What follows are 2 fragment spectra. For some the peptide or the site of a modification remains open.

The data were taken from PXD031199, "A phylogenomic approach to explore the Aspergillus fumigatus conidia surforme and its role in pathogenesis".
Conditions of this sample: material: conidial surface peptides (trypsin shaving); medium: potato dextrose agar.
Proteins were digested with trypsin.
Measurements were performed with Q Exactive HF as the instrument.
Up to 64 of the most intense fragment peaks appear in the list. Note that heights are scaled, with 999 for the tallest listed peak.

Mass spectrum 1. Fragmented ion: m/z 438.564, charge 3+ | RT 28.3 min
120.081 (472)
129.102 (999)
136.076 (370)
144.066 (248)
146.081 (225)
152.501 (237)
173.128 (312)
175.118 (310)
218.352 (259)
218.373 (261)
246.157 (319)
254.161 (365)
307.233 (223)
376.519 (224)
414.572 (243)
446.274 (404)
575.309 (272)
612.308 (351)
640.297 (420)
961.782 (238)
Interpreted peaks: 175.12 = y(1); 246.16 = y(2); 254.16 = b(2); 446.27 = y(4); 575.31 = y(5); 612.31 = a(5); 640.30 = b(5)
Suggested sequence: RPQEEVESIAR
ID confidence: 99%
PTMs: none | Bond coverage: 6 of 10 | Precursor neutral mass: 1312.670 Da

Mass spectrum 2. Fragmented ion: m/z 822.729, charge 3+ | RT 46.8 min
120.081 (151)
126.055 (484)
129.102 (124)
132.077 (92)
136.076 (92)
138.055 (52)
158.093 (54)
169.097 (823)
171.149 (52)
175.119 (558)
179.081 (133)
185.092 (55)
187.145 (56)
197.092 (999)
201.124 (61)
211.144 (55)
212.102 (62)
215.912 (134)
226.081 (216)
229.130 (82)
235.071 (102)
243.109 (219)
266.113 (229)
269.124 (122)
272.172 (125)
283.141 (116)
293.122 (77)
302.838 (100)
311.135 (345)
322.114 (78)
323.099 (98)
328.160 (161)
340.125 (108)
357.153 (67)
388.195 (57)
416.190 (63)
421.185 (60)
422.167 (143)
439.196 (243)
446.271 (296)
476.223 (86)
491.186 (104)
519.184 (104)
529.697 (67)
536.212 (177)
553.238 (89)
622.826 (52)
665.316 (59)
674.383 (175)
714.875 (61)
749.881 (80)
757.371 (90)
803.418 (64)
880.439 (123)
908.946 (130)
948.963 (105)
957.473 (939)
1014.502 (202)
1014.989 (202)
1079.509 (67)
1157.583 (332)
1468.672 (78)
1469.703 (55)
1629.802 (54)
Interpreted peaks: 120.08 = imm F; 126.06 = b(1); 158.09 = y(1)-NH3; 169.10 = a(2); 175.12 = y(1); 179.08 = b(2)-H2O; 197.09 = b(2); 201.12 = int SI; 212.10 = int NP; 229.13 = y(2)-NH3; 243.11 = int NQ; 269.12 = int NPG; 283.14 = a(3); 293.12 = b(3)-H2O; 311.14 = b(3); 357.15 = int NQN; 416.19 = int PGNF; 421.19 = b(4)-H2O; 422.17 = b(4)-NH3; 439.20 = b(4); 446.27 = y(4); 536.21 = b(5)-NH3; 553.24 = b(5); 674.38 = y(6); 749.88 = y(13)(2+); 757.37 = y(20)(3+); 803.42 = y(7); 880.44 = y(15)(2+); 908.95 = y(16)(2+); 948.96 = y(17)-NH3(2+); 957.47 = y(17)(2+); 1014.50 = y(18)(2+); 1157.58 = y(10)
Suggested sequence: [+27.9949]-PANQNPGNFANRPQEEVESIAR
ID confidence: 60%
Precursor neutral mass: 2465.165 Da